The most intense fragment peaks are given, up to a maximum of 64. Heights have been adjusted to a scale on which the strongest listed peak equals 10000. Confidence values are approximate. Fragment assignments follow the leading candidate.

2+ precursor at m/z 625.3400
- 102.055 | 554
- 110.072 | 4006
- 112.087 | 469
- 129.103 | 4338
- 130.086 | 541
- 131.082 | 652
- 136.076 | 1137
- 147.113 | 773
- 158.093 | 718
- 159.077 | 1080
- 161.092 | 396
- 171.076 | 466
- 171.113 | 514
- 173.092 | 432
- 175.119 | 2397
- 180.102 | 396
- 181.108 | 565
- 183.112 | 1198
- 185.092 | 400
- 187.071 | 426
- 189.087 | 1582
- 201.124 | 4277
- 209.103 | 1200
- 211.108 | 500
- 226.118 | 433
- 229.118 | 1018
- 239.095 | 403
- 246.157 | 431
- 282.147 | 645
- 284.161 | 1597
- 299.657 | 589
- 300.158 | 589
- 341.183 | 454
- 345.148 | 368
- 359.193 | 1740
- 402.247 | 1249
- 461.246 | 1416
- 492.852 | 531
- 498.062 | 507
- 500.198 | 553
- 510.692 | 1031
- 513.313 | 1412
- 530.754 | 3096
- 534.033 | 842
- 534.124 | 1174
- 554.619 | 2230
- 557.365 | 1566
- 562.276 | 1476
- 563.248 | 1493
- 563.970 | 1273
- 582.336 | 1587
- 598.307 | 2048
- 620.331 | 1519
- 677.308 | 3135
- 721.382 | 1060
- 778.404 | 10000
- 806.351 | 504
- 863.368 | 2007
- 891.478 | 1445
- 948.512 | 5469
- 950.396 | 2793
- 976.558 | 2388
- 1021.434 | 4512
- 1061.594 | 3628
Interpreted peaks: y9 at 778.40 | y11 at 948.51 | y1-H2O at 129.10 | y12 at 1061.59 | b4 at 359.19 | b3-H2O at 284.16 | b2 at 189.09 | y7 at 620.33 | y8 at 721.38 | y1 at 147.11 | y1-NH3 at 130.09 | b2-H2O at 171.08 | b4-H2O at 341.18 | a2 at 161.09
Candidate: STLGLGTSGGSGKK, probability 0.99
Chemical formula: C51H92N16O20
Calculated mass: 1248.6674 Da
Bonds covered: 7 of 13
From protein: Mitochondrial carrier protein, putative (Tb09.211.1750, Q38DX9)
Protein's organism: Trypanosoma brucei
Residues whose order the peaks leave open: S1-T2, S8-K13

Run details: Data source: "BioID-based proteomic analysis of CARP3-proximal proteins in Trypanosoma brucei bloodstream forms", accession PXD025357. Taxon: Trypanosoma brucei. The study asks which proteins lie close to the flagellar tip protein CARP3, which is needed for social motility and tsetse fly salivary gland colonization in Trypanosoma brucei. Sample details: material: cells; time: bloodstream form. The peptides result from digestion with trypsin. What were the spectra measured on? Q Exactive. Note that fragments of known charge are reported as if singly charged.